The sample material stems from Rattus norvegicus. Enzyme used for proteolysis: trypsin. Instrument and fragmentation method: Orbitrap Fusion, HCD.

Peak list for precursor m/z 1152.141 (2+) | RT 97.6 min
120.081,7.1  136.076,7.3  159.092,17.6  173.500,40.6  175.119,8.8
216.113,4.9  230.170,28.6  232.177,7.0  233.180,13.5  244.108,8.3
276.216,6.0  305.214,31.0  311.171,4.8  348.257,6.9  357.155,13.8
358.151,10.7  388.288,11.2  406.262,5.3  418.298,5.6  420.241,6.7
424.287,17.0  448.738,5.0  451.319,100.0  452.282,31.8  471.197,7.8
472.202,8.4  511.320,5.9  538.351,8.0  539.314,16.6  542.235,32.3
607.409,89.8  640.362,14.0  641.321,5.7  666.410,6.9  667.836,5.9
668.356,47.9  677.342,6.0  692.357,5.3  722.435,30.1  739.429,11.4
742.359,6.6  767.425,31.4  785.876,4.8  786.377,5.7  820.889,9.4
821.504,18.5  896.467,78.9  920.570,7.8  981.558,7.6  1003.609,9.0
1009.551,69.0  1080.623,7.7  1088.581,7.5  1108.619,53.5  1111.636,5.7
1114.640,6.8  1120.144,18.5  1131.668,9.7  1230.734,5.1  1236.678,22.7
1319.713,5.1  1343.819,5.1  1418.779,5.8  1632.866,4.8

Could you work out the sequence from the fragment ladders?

The precursor is at m/z 1152.141, its charge is 2+, and its neutral mass is 2302.267 Da.

From the C-terminus, the y series, with water plus one proton (19.018) as its origin:
y1 451.319: +432.301 = K(+304.21)
y? 607.409: +156.090 = a gap that may be R, or G + V (this step gives no order)
y? 722.435: +115.026 = D
y? 821.504: +99.069 = V
y? 920.570: +99.066 = V
Subtract the last y ion from the whole peptide (MH+): 1382.70 = an unread stretch

The b-ion series, read from the N-terminus, with a start of 1.007 (one proton):
b1 452.282: +451.275 = F with the terminal +304.21
b2 539.314: +87.032 = S
b3 668.356: +129.042 = E
b4 767.425: +99.069 = V
b5 896.467: +129.042 = E
b6 1009.551: +113.084 = L/I
b7 1108.619: +99.068 = V
b8 1236.678: +128.059 = Q

Across the two ladders, b 1236.678 to the complement of y 920.570: 147.03 = M(+15.99)

So far the sequence reads (tmtpro)-FSEVELVQM(ox)VVD<156.090>K(tmtpro), with masses in place of the unread parts. Read L as L or I.

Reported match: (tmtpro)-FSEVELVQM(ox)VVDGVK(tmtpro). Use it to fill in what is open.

GV accounts for the 156.090 gap (calc. 156.090).
Its calculated mass is 2302.274 Da, and the precursor gives 2302.267.

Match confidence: 0.99
Peaks accounted for: imm F (120.08), cleaved tag (305.21), a1 (424.29), y1 (451.32), b1 (452.28), a2 (511.32), b2 (539.31), y3 (607.41), a3 (640.36), b3 (668.36), y4 (722.44), a4 (739.43), b4 (767.43), y5 (821.50), b5 (896.47), y6 (920.57), a6 (981.56), y7-CH4SO (1003.61), b6 (1009.55), a7 (1080.62), b7 (1108.62), prec-CH4SO^2+ (1120.14), y8-CH4SO (1131.67), y9-CH4SO (1230.73), b8 (1236.68), b9-CH4SO (1319.71), y10-CH4SO (1343.82), b10-CH4SO (1418.78)